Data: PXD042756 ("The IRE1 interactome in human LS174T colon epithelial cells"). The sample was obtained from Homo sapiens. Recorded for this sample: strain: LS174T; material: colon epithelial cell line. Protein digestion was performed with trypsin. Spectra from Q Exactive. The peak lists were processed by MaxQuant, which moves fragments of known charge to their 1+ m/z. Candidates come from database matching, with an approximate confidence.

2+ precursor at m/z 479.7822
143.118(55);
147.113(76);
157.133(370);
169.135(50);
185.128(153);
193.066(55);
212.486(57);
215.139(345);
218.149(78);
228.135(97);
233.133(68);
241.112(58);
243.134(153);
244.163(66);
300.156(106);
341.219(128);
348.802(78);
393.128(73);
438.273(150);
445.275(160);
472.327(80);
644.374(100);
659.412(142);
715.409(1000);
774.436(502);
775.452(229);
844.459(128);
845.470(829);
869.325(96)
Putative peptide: IADTLGAVAK
Posterior probability: 99%
Chemical formula: C42H75N11O14
Matched intensity: 54%
Source protein: Protein arginine N-methyltransferase 5 (PRMT5, O14744)
Protein positions: 26-35
Termini: one end was not made by the enzyme
Fragment assignments:
- 147.113: y1
- 218.149: y2
- 445.275: y5
- 659.412: y7
- 774.436: y8
- 845.470: y9
- 185.128: b2
- 300.156: b3
- 157.133: a2
- 215.139: TL internal
- 228.135: GAV internal
- 341.219: LGAV internal